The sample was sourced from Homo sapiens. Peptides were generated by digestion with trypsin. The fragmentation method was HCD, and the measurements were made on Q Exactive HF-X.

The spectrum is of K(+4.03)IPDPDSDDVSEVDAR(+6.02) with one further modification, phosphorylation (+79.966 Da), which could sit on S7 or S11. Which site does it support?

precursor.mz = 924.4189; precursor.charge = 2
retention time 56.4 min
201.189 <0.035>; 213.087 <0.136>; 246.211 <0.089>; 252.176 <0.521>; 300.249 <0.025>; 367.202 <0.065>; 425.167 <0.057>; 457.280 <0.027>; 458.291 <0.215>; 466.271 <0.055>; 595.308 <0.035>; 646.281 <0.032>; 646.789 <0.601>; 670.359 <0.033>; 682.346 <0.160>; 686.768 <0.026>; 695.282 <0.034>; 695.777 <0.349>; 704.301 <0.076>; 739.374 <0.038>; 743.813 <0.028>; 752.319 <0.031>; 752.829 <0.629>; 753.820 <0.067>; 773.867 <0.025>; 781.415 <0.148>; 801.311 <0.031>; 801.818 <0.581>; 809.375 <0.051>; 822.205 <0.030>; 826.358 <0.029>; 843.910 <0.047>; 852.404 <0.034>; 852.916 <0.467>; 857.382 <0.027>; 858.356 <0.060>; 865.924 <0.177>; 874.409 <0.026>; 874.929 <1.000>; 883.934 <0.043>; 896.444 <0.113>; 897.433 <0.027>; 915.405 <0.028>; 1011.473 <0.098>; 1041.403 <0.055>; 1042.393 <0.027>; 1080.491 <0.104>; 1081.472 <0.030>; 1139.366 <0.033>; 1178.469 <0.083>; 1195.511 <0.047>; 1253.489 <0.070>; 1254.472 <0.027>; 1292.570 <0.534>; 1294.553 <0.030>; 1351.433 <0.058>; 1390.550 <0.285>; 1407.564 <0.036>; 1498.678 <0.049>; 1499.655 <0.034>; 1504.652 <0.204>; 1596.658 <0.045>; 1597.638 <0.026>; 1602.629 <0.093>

Localized to S7: K(+4.03)IPDPDS(+79.97)DDVSEVDAR(+6.02). Compatible with y6 at 682.346, y7 at 781.415 and y8 at 896.444: S7. Not compatible: S11.

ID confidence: 0.99
Marked peaks: int(PD) (213.087), b2 (246.211), y2 (252.176), y3 (367.202), int(PDPD) (425.167), b4 (458.291), y4 (466.271), y5 (595.308), y12-H3PO4 2+ (646.789), y6 (682.346), y12-H2O 2+ (686.768), y12 2+ (695.777), y13-H3PO4 2+ (704.301), y14-H3PO4 2+ (752.829), y7 (781.415), y14 2+ (801.818), y15-H3PO4 2+ (809.375), y15 2+ (858.356), y8 (896.444), precursor-H2O 2+ (915.405), y9 (1011.473), y10-H3PO4 (1080.491), y10 (1178.469), y11-H3PO4 (1195.511), y12-H3PO4 (1292.570), y12 (1390.550), b14-H3PO4 (1498.678), y14-H3PO4 (1504.652), b14 (1596.658), y14 (1602.629)